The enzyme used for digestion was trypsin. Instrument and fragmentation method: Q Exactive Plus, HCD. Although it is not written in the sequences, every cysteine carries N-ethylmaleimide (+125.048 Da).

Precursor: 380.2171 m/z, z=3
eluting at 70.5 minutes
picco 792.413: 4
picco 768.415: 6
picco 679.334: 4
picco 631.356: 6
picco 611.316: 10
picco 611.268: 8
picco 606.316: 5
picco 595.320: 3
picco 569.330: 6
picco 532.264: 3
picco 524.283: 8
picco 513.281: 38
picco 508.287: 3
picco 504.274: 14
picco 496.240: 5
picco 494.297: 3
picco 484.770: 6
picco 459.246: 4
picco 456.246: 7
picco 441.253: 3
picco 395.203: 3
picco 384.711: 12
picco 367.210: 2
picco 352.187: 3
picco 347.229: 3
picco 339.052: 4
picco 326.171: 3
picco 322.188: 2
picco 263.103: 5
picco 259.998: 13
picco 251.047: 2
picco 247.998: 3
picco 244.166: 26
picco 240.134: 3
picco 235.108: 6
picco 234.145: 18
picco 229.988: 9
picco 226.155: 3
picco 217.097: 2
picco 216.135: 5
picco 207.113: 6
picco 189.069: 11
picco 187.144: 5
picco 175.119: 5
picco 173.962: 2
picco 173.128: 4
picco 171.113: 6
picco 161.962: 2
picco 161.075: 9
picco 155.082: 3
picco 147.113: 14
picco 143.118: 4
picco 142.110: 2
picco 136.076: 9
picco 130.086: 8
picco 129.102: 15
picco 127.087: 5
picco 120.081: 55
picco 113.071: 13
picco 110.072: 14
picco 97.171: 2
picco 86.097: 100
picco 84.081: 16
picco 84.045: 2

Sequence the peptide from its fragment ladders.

Precursor neutral mass is 1137.629 Da (m/z 380.2171, charge state 3+).

Here is the y series, read from the C-terminus and starting from water plus a proton (19.018):
y1 147.113: +128.095 = K
y2 234.145: +87.032 = S
y3 347.229: +113.084 = L/I
y4 494.297: +147.068 = F
y5 631.356: +137.059 = H
y6 768.415: +137.059 = H
Step from the final y ion to the whole peptide (MH+): 370.22 = a stretch that the mass alone does not identify

Reading from the N-terminal end, the b series starts at a proton (1.007):
b2 171.113: +170.106 = perhaps A + V, or G + L/I (order unknown)
b 508.287: +337.174 = a stretch that the mass alone does not identify
b 792.413: +284.126 = perhaps F + H (order unknown)
From the last b ion to the whole peptide (MH+, less water): 328.21 = a stretch that the mass alone does not identify

Between the cleavages of b 171.113 and y 768.415, by the precursor mass: 200.12 = perhaps L/I + S, or T + V (order unknown)

Combined: {170.106}{200.12}HHFLSK. These steps give only the mass of each gap. Mass does not tell L from I, so L stands for either.

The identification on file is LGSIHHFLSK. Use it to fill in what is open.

170.106 Da is LG, whose residues add up to 170.106.
200.12 Da is SI, whose residues add up to 200.116.
Total: 1137.629 Da calculated, 1137.629 Da from the precursor.

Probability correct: 99%
Matched peaks: 84.081 [K-NH3 immonium]; 86.097 [L/I immonium]; 110.072 [H immonium]; 120.081 [F immonium]; 129.102 [y1-H2O]; 130.086 [y1-NH3]; 143.118 [a2]; 147.113 [y1]; 171.113 [b2]; 216.135 [y2-H2O]; 234.145 [y2]; 240.134 [b3-H2O]; 347.229 [y3]; 384.711 [y6++]; 395.203 [internal GSIH]; 441.253 [y7++]; 484.770 [y8++]; 494.297 [y4]; 504.274 [y9-H2O++]; 508.287 [b5]; 513.281 [y9++]; 631.356 [y5]; 768.415 [y6]; 792.413 [b7]